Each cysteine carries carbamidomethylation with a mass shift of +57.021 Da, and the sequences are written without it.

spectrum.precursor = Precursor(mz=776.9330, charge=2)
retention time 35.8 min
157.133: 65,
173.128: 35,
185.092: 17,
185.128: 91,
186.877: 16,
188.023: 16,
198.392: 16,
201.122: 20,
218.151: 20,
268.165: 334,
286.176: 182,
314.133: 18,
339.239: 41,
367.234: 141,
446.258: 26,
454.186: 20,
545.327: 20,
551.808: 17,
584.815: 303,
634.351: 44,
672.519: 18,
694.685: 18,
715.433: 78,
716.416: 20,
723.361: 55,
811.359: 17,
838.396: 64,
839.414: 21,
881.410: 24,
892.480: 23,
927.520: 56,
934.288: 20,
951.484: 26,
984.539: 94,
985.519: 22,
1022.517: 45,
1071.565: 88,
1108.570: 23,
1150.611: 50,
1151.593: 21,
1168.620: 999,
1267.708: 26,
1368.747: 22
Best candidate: AITVPSGPDGLVDLAK
Assignment confidence: high, 99%
Molecular formula: C69H117N17O23; Precursor mass error: +0.4 ppm; Backbone bonds with an ion: 10 of 15; Species: Ferrimicrobium acidiphilum; Observed mass: 1551.851 Da
Peak annotations:
a2 157.133
internal PS 185.092
b2 185.128
y2-NH3 201.122
y2 218.151
b3-H2O 268.165
b3 286.176
b4-H2O 367.234
y4 446.258
y5 545.327
y12^2+ 584.815
y13^2+ 634.351
y7 715.433
y9 927.520
y10 984.539
y11 1071.565
y12-H2O 1150.611
y12-NH3 1151.593
y12 1168.620
y13 1267.708
y14 1368.747

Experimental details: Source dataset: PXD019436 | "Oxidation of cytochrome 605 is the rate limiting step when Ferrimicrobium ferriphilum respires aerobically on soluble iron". Sample from Ferrimicrobium acidiphilum DSM 19497. The study asks which respiratory proteins let the acidophilic actinobacterium Ferrimicrobium acidiphilum oxidise extracellular ferrous iron, combining in situ absorbance kinetics on intact cells with genomic and proteomic analysis. For the proteome, a single cell pellet was digested and fractionated offline into 12 fractions, each analysed by LC-MS/MS. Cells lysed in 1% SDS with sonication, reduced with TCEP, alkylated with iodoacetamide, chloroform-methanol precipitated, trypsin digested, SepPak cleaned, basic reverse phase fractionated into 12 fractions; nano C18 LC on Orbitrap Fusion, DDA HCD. Conditions of this sample: strain: DSM 19497; material: cells. Enzyme: trypsin. Recorded with HCD fragmentation (instrument: Orbitrap Fusion).